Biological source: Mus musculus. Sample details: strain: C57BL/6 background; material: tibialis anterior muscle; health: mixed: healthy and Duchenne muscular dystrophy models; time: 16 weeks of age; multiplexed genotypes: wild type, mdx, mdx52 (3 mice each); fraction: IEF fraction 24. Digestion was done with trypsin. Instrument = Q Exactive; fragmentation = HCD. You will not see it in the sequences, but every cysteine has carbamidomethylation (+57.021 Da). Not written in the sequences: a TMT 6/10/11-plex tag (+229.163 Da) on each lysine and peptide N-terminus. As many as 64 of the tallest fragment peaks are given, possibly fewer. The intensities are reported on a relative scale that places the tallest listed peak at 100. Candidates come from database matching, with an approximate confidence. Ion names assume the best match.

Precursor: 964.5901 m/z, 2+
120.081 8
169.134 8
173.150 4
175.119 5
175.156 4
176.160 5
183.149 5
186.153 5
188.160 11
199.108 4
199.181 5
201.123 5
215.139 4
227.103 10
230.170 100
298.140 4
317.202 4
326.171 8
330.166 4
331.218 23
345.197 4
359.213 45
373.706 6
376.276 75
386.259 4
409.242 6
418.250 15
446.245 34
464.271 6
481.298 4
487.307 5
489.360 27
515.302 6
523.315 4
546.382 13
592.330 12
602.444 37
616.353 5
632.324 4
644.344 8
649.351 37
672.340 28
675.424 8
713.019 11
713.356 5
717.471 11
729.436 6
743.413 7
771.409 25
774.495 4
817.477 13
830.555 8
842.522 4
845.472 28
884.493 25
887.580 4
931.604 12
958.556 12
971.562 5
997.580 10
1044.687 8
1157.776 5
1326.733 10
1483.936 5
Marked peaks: PE-28 internal = 199.108, LT internal = 215.139, PE internal = 227.103, cleaved tag = 230.170, PEV internal = 326.171, TLD internal = 330.166, a(1) = 331.218, b(1) = 359.213, y(1) = 376.276, a(2) = 418.250, b(2) = 446.245, y(2) = 489.360, a(3) = 515.302, y(3) = 602.444, a(4) = 644.344, b(4) = 672.340, y(4) = 717.471, a(5) = 743.413, b(5) = 771.409, y(5) = 830.555, b(6) = 884.493, y(6) = 931.604, b(7) = 997.580, y(7) = 1044.687, y(8) = 1157.776, b(10) = 1326.733
Leading candidate: ESPEVLLTLDILK, very strong
Modified residues: only the fixed ones | Monoisotopic mass: 1927.1647 Da | Explained intensity: 66% | Backbone bonds with an ion: 11 of 12 | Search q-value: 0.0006 | Source protein: Cytoplasmic dynein 1 heavy chain 1 (Dync1h1, Q9JHU4) | Protein positions: 291-303 | Protein's organism: Mus musculus | Observed mass: 1927.166 Da | Order not shown by the fragments: P3-E4